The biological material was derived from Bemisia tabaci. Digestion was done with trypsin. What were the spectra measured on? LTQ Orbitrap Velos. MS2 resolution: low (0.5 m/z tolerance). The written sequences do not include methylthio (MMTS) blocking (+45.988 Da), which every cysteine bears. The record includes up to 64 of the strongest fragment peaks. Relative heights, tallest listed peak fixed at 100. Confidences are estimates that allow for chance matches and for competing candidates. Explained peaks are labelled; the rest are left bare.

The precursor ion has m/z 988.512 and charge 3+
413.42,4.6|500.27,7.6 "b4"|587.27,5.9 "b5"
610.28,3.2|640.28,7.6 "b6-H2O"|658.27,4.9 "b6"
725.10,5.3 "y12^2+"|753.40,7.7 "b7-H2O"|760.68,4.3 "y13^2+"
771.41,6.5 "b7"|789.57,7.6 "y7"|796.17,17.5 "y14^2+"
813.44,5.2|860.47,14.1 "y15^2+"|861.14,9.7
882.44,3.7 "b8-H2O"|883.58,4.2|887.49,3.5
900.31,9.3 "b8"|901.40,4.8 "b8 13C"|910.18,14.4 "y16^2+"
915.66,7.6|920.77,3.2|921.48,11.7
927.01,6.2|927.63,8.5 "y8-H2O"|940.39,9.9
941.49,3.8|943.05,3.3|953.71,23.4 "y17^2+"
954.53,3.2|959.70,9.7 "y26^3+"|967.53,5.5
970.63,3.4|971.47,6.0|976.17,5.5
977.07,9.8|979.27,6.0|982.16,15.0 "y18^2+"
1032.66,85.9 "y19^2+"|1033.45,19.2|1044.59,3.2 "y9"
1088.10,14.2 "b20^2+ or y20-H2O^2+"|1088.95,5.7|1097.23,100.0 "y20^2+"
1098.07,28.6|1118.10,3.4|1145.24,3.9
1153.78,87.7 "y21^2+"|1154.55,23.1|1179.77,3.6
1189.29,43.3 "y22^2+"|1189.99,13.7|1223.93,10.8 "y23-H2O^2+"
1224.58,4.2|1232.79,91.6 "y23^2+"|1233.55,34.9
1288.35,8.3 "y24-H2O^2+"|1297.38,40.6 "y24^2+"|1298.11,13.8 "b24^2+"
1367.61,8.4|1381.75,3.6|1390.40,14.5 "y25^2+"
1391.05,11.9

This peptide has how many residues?
Its length is 27 residues.

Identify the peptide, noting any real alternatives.
SPWESALETGSVEAAFQEVRPPLLPPR
Confidence: 99%

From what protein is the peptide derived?
Uncharacterized protein (BEMITA_LOCUS6367, A0A9P0CBI9), residues 22 to 48.

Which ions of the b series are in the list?
b4, b5, b6, b7, b8 and b24.